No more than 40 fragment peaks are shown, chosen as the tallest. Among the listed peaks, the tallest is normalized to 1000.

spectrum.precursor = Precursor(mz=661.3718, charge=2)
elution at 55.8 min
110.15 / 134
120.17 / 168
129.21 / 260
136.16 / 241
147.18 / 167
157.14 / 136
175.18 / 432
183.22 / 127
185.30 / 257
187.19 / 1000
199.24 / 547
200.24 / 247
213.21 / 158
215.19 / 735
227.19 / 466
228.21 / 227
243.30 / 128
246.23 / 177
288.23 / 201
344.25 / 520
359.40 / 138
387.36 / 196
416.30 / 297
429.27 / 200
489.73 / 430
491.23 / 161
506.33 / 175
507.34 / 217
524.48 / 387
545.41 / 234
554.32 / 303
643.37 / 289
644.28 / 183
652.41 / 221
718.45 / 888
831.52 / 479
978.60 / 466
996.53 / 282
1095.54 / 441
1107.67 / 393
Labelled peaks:
- a(2), 187.19
- y(6), 718.45
- b(2), 215.19
- b(3), 344.25
- y(7), 831.52
- y(8), 978.60
- y(1), 175.18
- y(8)^2, 489.73
- y(9), 1107.67
- y(4), 524.48
- y(9)^2, 554.32
- y(7)^2, 416.30
- b(6)-18, 643.37
- y(9)-18^2, 545.41
- p-18^2, 652.41
- y(4)-17, 507.34
- y(2), 288.23
- y(3), 387.36
- y(4)-18, 506.33
- F immonium, 120.17
- b(4), 491.23
- y(1)-18, 157.14
- H immonium, 110.15
Rank 1: TLEFLGHHVIR [99%]
Explained intensity: 67%; Neutral mass: 1320.729 Da; Residues whose order the peaks leave open: T1-L2, G6-H7

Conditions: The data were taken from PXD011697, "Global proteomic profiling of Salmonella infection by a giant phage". The biological material was derived from Salmonella phage SPN3US. The sample: material: cells; medium: M9CA medium with glucose. The protease used was trypsin. Which instrument? Orbitrap Fusion Lumos. MS2 resolution: low (0.5 m/z tolerance).